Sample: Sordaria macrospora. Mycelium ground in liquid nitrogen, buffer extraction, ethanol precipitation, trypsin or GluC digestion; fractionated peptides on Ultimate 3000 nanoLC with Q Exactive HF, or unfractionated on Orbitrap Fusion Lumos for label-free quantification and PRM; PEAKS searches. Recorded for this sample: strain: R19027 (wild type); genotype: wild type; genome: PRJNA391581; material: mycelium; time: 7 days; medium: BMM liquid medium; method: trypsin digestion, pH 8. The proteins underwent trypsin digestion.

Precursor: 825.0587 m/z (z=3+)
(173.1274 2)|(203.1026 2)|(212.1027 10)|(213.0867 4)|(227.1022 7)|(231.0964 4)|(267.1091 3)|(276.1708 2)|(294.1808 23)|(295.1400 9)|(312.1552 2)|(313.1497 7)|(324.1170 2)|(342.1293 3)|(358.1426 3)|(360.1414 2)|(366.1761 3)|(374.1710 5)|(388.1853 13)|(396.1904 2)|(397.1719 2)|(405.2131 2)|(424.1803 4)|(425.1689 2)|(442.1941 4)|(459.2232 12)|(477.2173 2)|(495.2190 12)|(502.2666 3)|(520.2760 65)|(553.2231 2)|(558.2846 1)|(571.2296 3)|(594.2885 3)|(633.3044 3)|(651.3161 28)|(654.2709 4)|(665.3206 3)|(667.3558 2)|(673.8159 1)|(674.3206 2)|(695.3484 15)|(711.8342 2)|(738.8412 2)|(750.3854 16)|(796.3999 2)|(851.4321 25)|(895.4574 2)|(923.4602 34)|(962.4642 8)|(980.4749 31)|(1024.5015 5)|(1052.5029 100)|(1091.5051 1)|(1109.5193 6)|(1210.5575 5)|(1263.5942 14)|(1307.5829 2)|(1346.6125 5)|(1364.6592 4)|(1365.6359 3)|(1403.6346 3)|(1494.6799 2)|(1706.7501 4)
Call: [Gln->pyro-Glu]-QYLAVHEVEPNTEETVMPEFK
Estimated confidence: 99%
Modified residues: cyclisation to pyroglutamate on the N-terminus; Formula: C111H165N25O37S; Calculated monoisotopic mass: 2472.1519 Da; Intensity explained: 89%; Cleavages seen: 13 of 20; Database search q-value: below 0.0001; Protein: Uncharacterized protein (SMACR_08759, A0A8S8ZF92); Taxon: Sordaria macrospora
Marked peaks:
203.1026  int. TE-CO
212.1027  int. PN
213.0867  int. TE-H2O
227.1022  int. EP
231.0964  int. TE
267.1091  int. HE
276.1708  y2-H2O
294.1808  y2
295.1400  int. PNT-H2O
313.1497  int. PNT
342.1293  int. TEE-H2O
358.1426  int. MPE
360.1414  int. TEE
366.1761  int. VHE
374.1710  int. PEF
388.1853  b3
405.2131  y3-H2O
442.1941  b4-NH3
459.2232  b4
495.2190  int. HEVE
502.2666  y4-H2O
520.2760  y4
633.3044  y5-H2O
651.3161  y5
667.3558  a6
673.8159  b12-H2O(2+)
695.3484  b6
738.8412  b13-NH3(2+)
750.3854  y6
851.4321  y7
923.4602  b8
962.4642  y8-H2O
980.4749  y8
1024.5015  a9
1052.5029  b9
1091.5051  y9-H2O
1109.5193  y9
1210.5575  y10
1263.5942  b11
1307.5829  y11-NH3
1706.7501  b15-NH3